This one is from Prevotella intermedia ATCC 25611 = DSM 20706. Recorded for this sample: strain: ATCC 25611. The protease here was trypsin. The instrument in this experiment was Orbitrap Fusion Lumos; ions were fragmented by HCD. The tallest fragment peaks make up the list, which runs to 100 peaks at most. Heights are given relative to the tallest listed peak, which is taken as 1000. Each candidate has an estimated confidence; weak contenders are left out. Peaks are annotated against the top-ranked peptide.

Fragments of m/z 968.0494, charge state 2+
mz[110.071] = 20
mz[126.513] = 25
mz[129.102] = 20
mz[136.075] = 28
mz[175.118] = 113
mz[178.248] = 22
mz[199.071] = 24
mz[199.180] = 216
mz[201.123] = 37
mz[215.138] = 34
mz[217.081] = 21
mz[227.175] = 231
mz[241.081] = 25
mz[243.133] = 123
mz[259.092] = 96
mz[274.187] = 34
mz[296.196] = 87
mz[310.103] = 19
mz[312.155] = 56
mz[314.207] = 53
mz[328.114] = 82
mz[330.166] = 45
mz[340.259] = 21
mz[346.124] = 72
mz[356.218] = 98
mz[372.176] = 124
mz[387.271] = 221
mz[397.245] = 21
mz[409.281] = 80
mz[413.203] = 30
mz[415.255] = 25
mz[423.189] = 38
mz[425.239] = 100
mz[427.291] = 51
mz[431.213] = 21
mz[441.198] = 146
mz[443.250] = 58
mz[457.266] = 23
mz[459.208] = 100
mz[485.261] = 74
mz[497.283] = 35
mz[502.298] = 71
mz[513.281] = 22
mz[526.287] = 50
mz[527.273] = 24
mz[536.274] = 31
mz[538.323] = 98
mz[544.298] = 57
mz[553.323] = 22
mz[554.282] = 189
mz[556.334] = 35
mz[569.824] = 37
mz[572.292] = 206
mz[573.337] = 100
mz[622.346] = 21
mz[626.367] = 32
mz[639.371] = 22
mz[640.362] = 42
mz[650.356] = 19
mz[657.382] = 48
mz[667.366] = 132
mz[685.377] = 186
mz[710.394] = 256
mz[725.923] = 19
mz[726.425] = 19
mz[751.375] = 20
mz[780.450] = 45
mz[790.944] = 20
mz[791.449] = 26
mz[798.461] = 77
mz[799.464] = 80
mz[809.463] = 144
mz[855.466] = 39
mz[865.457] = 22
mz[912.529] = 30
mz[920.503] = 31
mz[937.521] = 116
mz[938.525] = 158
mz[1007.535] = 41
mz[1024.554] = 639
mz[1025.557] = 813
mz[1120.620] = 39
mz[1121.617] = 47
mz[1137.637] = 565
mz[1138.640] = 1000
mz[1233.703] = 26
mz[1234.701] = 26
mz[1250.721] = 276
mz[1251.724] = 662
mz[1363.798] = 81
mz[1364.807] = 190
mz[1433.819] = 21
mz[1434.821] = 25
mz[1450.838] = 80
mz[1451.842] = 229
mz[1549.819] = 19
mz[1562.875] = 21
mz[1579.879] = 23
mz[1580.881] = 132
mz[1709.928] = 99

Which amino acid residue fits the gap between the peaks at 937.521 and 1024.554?
Delta = 87.033; match: serine (S) (residue mass 87.032).

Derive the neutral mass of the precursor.
Neutral mass = 2 × (m/z − 1.00728) = 1934.084 Da.

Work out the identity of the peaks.
m/z 1025.557: y9 M+1
m/z 1024.554: y9
m/z 1137.637: y10
m/z 1250.721: y11
m/z 710.394: y6
m/z 227.175: b2
m/z 387.271: y3
m/z 199.180: a2
m/z 572.292: b5
m/z 554.282: b5-H2O
m/z 685.377: b6
m/z 809.463: y7
m/z 667.366: b6-H2O
m/z 372.176: int. LEE
m/z 243.133: int. LE
m/z 937.521: y8
m/z 175.118: y1
m/z 459.208: int. LEES
m/z 573.337: y5
m/z 356.218: b3
m/z 259.092: int. EE
m/z 296.196: int. SLI-H2O
m/z 328.114: int. EES-H2O
m/z 1363.798: y12
m/z 1450.838: y13
m/z 798.461: b7
m/z 485.261: b4
m/z 346.124: int. EES
m/z 502.298: y4
m/z 443.250: int. ESLI
m/z 544.298: a5
m/z 312.155: int. ESL-H2O
m/z 314.207: int. SLI
m/z 427.291: int. SLII
m/z 657.382: a6
m/z 1121.617: y10-NH3 M+1
m/z 330.166: int. ESL
m/z 780.450: b7-H2O
m/z 1007.535: y9-NH3
m/z 1120.620: y10-NH3
m/z 201.123: int. SL
m/z 215.138: int. LE-CO
m/z 274.187: y2
m/z 920.503: y8-NH3
m/z 1234.701: y11-NH3 M+1
m/z 1233.703: y11-NH3
m/z 791.449: y7-H2O
m/z 241.081: int. EE-H2O
m/z 199.071: int. ES-H2O
m/z 457.266: a4
m/z 1579.879: y14
m/z 340.259: int. LII
m/z 217.081: int. ES
m/z 110.071: imm H
m/z 726.425: y13(2+) M+1
m/z 725.923: y13(2+)

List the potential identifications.
ILEESLIISQVHADLVR (confident)

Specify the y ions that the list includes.
y1, y2, y3, y4, y5, y6, y7, y8, y9, y10, y11, y12, y13 and y14.

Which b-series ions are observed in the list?
b2, b3, b4, b5, b6 and b7.